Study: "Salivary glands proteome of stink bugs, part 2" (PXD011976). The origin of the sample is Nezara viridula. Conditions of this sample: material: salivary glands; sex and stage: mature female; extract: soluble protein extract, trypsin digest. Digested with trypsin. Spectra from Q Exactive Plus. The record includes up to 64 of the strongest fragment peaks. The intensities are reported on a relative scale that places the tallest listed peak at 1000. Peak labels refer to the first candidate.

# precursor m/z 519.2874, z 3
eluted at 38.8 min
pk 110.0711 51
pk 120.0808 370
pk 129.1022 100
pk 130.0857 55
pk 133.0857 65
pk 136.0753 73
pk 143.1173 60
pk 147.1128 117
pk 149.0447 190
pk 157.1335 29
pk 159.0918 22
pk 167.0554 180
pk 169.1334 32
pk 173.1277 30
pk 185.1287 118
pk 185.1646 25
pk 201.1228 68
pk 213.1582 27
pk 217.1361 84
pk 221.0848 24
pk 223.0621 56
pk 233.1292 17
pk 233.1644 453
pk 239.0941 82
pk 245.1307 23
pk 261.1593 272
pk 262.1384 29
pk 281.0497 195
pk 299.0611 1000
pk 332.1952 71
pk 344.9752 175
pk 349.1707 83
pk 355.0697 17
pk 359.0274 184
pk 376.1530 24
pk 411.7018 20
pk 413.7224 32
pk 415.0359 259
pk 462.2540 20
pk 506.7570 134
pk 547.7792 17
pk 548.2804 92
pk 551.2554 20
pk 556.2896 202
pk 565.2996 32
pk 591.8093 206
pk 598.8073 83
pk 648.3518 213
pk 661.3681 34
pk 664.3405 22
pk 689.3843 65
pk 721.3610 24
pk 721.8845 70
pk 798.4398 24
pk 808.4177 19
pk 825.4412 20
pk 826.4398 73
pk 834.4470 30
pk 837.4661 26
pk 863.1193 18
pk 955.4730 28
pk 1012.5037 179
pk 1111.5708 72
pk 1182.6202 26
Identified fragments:
y(1)	147.1128
y(2)	262.1384
y(3)	349.1707
y(4)	462.2540
y(6)	689.3843
y(7)	826.4398
y(7)²⁺	413.7224
y(8)	955.4730
y(9)	1012.5037
y(9)²⁺	506.7570
y(10)	1111.5708
y(10)²⁺	556.2896
y(11)	1182.6202
y(11)²⁺	591.8093
y(12)²⁺	648.3518
y(13)²⁺	721.8845
b(2)	261.1593
y(1)-H2O	129.1022
y(1)-NH3	130.0857
y(10)-NH3²⁺	547.7792
a(2)	233.1644
internal-LA-CO	157.1335
internal-LS-CO	173.1277
internal-LA	185.1287
internal-LS	201.1228
internal-FLA	332.1952
imm. H	110.0711
imm. F	120.0808
Top candidate: IFLAVGEHNLLSDK - 99%
Modified residues: none
Formula: C71H114N18O21
Calculated monoisotopic mass: 1554.8406 Da
Intensity explained: 49%
Cleavages seen: 12 of 13
Protein match: Peptidase S1 domain-containing protein (NEZAVI_LOCUS1506, A0A9P0H1Y2)
Protein's organism: Nezara viridula
Measured neutral mass: 1554.840 Da
Order not fixed by the main ion series: N9-L10